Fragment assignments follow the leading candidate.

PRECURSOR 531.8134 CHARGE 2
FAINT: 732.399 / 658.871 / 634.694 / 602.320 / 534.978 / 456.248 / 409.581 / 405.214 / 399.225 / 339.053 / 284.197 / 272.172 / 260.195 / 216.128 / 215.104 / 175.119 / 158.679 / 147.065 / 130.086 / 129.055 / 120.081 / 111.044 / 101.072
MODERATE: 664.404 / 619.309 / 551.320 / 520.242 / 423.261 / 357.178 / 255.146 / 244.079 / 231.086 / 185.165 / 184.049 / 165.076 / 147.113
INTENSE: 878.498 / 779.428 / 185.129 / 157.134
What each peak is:
147.113 y1 +K
260.195 y2 +I
423.261 y3 +Y
551.320 y4 +Q
664.404 y5 +L
779.428 y6 +D
878.498 y7 +V
185.129 b2 +AL
284.197 b3 +V
399.225 b4 +D
130.086 y1-NH3
157.134 a2
215.104 int. VD
357.178 int. DLQ
405.214 int. LQY
456.248 int. VDLQ
520.242 int. DLQY
101.072 imm Q
ID: ALVDLQYIK (0.99)
Modifications: none
Calculated monoisotopic mass: 1061.6121 Da
Precursor mass error: +0.1 ppm
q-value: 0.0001
Taxon: Homo sapiens
Residues the ladder does not order: A1-L2

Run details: Species: Homo sapiens. The sample: strain: HCT116; material: cells; treatment: DSP crosslinking; extract: immunoprecipitation, on-bead tryptic digest. The peptides result from digestion with trypsin. Data acquired on Q Exactive Plus. Fragment peaks have been charge-reduced to 1+ wherever their charge could be determined.